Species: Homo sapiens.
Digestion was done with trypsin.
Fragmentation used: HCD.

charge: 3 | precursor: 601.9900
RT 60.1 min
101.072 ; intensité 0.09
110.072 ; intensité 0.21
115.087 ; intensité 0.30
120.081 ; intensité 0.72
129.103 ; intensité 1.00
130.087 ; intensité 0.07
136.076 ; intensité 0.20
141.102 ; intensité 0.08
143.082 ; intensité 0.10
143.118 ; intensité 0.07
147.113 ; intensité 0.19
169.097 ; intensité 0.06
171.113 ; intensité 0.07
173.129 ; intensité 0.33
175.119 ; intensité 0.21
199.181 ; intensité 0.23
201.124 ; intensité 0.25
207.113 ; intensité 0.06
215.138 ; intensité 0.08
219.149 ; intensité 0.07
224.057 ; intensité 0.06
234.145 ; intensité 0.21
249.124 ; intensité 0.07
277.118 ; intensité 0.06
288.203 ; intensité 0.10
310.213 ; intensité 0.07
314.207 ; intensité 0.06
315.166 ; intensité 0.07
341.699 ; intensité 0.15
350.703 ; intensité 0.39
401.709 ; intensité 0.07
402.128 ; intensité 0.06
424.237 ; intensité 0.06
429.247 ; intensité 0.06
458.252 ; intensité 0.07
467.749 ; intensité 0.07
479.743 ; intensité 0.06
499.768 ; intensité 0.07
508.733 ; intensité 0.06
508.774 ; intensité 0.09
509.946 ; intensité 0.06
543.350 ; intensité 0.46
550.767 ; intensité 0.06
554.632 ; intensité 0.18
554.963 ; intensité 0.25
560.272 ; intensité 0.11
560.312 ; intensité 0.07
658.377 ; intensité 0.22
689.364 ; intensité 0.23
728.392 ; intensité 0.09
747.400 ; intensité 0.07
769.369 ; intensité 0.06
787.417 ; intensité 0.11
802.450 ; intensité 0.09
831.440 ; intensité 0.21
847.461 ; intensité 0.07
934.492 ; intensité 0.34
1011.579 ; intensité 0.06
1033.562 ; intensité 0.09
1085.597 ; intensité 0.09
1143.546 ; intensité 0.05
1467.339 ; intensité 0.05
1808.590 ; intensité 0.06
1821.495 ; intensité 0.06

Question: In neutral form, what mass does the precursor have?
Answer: 1802.948 Da, which is the difference m/z − 1.00728 multiplied by 3.

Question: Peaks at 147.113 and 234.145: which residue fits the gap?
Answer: A residue mass of 87.032, that of serine (S), matches the observed gap of 87.032.

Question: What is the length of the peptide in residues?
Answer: Number of residues: 18.

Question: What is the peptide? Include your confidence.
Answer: AAPAGKTSSVFEDPVISK
Confidence: 0.99

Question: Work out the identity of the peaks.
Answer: 115.087 = a2 | 120.081 = Imm-F | 129.103 = y1-18 | 130.087 = y1-17 | 143.082 = b2 | 147.113 = y1 | 215.138 = y4-17(2+) | 234.145 = y2 | 310.213 = internal PVI | 467.749 = y8(2+) | 508.774 = y9-17(2+) | 543.350 = y5 | 554.632 = y16(3+) | 554.963 = y16(3+) isotope | 658.377 = y6 | 747.400 = y14(2+) | 787.417 = y7 | 831.440 = y16(2+) | 934.492 = y8 | 1033.562 = y9